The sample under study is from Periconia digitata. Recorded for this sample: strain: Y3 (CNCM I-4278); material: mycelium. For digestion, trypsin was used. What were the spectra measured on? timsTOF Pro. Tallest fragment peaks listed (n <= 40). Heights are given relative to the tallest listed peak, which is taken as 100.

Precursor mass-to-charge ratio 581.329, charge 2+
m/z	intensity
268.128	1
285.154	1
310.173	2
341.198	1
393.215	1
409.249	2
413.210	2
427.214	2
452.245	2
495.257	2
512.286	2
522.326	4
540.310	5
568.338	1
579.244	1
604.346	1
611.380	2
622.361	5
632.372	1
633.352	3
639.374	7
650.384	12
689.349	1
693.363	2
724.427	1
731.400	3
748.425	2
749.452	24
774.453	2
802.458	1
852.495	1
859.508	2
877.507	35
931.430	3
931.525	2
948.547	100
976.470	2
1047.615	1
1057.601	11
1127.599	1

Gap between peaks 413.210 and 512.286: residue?
A residue mass of 99.068, that of valine (V), matches the observed gap of 99.076.

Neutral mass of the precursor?
Computed: 1160.643 Da. Method: (m/z − 1.00728) × 2.

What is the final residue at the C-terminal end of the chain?
Lysine (K)

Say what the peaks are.
mz,ion
310.173,y2
409.249,y3
522.326,y4
650.384,y5
749.452,y6
877.507,y7
948.547,y8
1047.615,y9
285.154,b3
413.210,b4
512.286,b5
852.495,b8
633.352,y5-NH3
931.525,y8-NH3
268.128,b3-NH3
495.257,b5-NH3

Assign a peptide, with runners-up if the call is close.
#1 NVAQVQLVYK - 0.99

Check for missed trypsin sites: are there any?
Missed sites: 0.